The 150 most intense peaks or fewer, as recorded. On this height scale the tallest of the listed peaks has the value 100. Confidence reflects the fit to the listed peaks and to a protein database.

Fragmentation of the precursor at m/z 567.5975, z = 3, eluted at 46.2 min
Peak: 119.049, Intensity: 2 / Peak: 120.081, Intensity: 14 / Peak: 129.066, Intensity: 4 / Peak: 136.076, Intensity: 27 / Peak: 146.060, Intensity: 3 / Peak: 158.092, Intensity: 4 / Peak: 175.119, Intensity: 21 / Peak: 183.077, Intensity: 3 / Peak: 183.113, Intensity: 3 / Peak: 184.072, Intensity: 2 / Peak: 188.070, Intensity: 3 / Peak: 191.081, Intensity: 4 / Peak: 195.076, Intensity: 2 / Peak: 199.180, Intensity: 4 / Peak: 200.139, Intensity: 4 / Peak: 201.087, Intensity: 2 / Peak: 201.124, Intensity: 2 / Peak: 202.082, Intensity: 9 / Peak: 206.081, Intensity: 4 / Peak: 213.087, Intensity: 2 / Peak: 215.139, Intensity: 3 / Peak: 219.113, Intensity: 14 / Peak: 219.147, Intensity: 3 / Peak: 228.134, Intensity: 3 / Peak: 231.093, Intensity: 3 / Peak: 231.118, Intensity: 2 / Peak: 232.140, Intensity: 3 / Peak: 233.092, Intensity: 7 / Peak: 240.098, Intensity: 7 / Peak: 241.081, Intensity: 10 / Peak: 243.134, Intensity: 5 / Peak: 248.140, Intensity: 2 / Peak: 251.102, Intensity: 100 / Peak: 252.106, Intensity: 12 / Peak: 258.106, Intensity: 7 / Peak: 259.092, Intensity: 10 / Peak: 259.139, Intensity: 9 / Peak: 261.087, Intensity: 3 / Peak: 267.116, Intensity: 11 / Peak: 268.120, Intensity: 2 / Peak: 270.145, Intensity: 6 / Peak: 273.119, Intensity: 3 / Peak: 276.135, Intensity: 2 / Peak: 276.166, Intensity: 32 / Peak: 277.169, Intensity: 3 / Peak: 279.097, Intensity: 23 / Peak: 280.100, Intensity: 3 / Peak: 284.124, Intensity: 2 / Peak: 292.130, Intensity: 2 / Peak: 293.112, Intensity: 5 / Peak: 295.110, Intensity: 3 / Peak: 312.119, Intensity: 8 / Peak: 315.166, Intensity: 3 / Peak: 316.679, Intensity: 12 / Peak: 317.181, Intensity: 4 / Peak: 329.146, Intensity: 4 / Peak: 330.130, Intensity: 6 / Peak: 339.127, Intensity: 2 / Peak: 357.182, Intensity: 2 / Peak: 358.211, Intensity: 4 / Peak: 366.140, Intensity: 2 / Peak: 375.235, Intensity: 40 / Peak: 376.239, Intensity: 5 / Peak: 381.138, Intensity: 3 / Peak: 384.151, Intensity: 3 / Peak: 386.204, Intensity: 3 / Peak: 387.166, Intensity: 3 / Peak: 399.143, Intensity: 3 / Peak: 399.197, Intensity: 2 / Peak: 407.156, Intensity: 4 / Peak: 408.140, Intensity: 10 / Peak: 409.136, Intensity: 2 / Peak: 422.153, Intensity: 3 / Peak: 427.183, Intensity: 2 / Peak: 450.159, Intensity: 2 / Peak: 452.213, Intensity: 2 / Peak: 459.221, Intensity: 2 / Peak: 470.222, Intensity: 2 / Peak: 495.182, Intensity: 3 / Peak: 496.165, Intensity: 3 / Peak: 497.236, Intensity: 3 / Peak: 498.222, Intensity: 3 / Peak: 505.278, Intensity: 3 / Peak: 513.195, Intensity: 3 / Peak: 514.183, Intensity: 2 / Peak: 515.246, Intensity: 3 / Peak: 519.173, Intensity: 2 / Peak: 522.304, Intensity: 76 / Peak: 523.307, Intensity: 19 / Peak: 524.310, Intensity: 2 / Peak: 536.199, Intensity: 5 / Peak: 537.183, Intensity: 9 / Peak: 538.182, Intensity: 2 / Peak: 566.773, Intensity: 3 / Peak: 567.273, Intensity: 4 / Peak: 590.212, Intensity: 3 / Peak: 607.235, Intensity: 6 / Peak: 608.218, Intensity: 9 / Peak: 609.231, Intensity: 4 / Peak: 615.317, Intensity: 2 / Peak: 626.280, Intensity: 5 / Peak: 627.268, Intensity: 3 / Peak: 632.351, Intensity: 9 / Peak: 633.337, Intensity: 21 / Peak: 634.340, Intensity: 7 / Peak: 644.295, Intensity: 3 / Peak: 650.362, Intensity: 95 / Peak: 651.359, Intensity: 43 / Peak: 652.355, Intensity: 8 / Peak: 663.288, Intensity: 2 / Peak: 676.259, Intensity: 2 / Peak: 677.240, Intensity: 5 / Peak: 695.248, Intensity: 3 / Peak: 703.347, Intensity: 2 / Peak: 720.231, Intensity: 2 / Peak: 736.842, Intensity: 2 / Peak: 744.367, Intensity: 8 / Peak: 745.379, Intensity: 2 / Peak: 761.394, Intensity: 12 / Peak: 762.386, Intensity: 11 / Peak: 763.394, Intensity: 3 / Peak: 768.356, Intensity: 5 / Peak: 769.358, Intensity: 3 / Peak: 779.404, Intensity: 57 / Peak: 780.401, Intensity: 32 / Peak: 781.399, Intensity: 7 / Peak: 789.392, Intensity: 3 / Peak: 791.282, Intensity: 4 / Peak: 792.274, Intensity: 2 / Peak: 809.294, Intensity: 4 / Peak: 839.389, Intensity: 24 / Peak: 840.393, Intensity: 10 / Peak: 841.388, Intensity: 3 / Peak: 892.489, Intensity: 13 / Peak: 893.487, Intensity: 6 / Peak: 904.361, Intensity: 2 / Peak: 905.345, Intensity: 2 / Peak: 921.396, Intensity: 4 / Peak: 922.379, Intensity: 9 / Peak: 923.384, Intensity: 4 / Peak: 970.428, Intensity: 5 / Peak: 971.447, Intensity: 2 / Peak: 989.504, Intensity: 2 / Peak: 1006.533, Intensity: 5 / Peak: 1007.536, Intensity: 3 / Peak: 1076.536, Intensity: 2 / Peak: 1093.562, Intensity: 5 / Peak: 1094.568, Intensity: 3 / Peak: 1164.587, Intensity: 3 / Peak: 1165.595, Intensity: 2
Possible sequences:
1) DYQ[+0.9840]EASNLEQFVTR (prob. 0.99)
Modified residues: deamidation on Q3; Formula: C73H109N19O28; Monoisotopic mass: 1699.7689 Da; Error: +1.0 ppm; Organism: Homo sapiens; Measured neutral mass: 1699.771 Da; Order not fixed by the main ion series: D1-Y2
Matched peaks:
immonium F 120.081
immonium Y 136.076
y1-NH3 158.092
y1 175.119
internal EA-H2O 183.077
internal VT-H2O 183.113
internal SN-H2O 184.072
internal NL-CO 200.139
internal EA 201.087
internal VT 201.124
internal SN 202.082
internal LE-CO 215.139
internal NL 228.134
internal EQ-H2O 240.098
internal Q[+0.9840]E-H2O 241.081
internal LE 243.134
internal QF-CO 248.140
a2 251.102
a2 M+1 252.106
internal EQ 258.106
internal Q[+0.9840]E 259.092
y2-NH3 259.139
b2-H2O 261.087
internal ASN 273.119
internal QF 276.135
y2 276.166
y2 M+1 277.169
b2 279.097
b2 M+1 280.100
internal YQ[+0.9840] 293.112
internal Q[+0.9840]EA-H2O 312.119
internal SNL 315.166
y5-H2O++ 316.679
y5-H2O++ M+1 317.181
internal Q[+0.9840]EA 330.130
y3-NH3 358.211
y3 375.235
y3 M+1 376.239
internal ASNL 386.204
b3 408.140
internal YQ[+0.9840]E 422.153
y4-NH3 505.278
b4-H2O 519.173
y4 522.304
y4 M+1 523.307
y4 M+2 524.310
b4 537.183
b4 M+1 538.182
b5-H2O 590.212
b5 608.218
y5-H2O 632.351
y5-NH3 633.337
y5-NH3 M+1 634.340
y5 650.362
y5 M+1 651.359
b6-H2O 677.240
b6 695.248
y6-H2O 761.394
y6 779.404
y6 M+1 780.401
y6 M+2 781.399
b7-H2O 791.282
b7-NH3 792.274
b7 809.294
y7 892.489
y7 M+1 893.487
b8-H2O 904.361
b8-NH3 905.345
b8 922.379
b8 M+1 923.384
y8-NH3 989.504
y8 1006.533
y8 M+1 1007.536
y9-NH3 1076.536
y9 1093.562
y9 M+1 1094.568

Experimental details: The sample under study is from Homo sapiens. The proteins had been digested by trypsin. The fragmentation method was HCD.